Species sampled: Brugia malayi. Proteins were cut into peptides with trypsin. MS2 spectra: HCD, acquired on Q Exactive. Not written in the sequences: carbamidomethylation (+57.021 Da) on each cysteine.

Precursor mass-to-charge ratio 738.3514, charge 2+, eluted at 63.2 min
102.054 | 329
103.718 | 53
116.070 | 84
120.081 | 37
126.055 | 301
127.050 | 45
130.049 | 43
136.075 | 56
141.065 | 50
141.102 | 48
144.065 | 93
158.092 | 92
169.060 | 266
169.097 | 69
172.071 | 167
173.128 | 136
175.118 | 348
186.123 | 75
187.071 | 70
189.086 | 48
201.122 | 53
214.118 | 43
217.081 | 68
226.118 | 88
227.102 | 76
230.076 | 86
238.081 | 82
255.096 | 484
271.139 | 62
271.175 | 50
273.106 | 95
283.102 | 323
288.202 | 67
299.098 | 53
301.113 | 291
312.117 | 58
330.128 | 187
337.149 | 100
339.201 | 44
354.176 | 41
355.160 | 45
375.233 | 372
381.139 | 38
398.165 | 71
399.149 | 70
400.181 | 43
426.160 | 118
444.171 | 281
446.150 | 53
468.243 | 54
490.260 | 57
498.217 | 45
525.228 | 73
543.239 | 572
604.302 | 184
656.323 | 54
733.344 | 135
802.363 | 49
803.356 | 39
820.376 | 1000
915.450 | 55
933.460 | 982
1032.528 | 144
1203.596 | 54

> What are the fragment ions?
{"175.12": "y1 +R", "288.20": "y2 +I", "375.23": "y3 +S", "490.26": "y4 +D", "604.30": "y5 +N", "733.34": "y6 +E", "820.38": "y7 +S", "933.46": "y8 +I", "1032.53": "y9 +V", "1203.60": "y11 +GN", "144.07": "b1 +[+42.0106]-T", "273.11": "b2 +E", "330.13": "b3 +G", "444.17": "b4 +N", "543.24": "b5 +V", "656.32": "b6 +I", "158.09": "y1-NH3", "271.18": "y2-NH3", "802.36": "y7-H2O", "803.36": "y7-NH3", "915.45": "y8-H2O", "255.10": "b2-H2O", "312.12": "b3-H2O", "426.16": "b4-H2O", "525.23": "b5-H2O", "116.07": "a1", "169.06": "EG-H2O internal", "172.07": "GN internal", "173.13": "IS-CO internal", "186.12": "NV-CO internal", "187.07": "EG internal", "189.09": "SE-CO internal", "201.12": "IS internal", "214.12": "NV internal", "217.08": "SE internal", "230.08": "ND internal", "271.14": "GNV internal", "283.10": "EGN-H2O internal", "301.11": "EGN internal", "400.18": "EGNV internal", "446.15": "SEND internal", "102.05": "immonium E"}

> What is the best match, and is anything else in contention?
{"[+42.0106]-TEGNVISENDSIR": 0.99}

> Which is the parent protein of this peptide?
F-actin-capping protein subunit alpha (Bma-cap-1, A0A4E9ESR8), residues 2 to 14.